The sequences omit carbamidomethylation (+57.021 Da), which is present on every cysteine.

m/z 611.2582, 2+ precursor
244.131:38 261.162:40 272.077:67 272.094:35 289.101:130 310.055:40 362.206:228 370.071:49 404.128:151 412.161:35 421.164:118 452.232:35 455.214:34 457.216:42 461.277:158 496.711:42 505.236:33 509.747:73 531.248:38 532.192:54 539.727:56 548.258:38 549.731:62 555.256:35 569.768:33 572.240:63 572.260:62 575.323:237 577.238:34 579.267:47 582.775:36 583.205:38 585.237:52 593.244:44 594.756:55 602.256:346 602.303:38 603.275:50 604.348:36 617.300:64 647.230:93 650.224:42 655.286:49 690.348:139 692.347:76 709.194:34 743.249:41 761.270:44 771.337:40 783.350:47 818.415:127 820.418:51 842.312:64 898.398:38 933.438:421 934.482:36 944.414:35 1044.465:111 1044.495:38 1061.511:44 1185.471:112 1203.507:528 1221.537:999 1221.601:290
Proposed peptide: CQDQDNVTNK
Match probability: 0.99
Mods: only the fixed ones
Molecular formula: C46H76N16O21S
Theoretical neutral mass: 1220.5092 Da
Mass error: -6.0 ppm
Backbone bonds with an ion: 8 of 9
Neutral mass: 1220.502 Da
Order not fixed by the main ion series: N9-K10
Interpreted peaks: [(261.162, "y(2)"), (362.206, "y(3)"), (461.277, "y(4)"), (575.323, "y(5)"), (690.348, "y(6)"), (818.415, "y(7)"), (933.438, "y(8)"), (1061.511, "y(9)"), (531.248, "y(9)++"), (289.101, "b(2)"), (404.128, "b(3)"), (532.192, "b(4)"), (761.270, "b(6)"), (244.131, "y(2)-NH3"), (1044.465, "y(9)-NH3"), (272.077, "b(2)-NH3"), (743.249, "b(6)-H2O"), (842.312, "b(7)-H2O"), (602.256, "p-H2O++"), (1221.537, "p")]

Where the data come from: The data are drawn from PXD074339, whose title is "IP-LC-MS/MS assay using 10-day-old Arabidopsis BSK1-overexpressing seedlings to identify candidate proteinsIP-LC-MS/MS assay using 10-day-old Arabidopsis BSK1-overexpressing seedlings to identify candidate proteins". The sample comes from Arabidopsis thaliana. Cleavage enzyme: trypsin. The fragmentation method was CID, and the measurements were made on timsTOF Pro.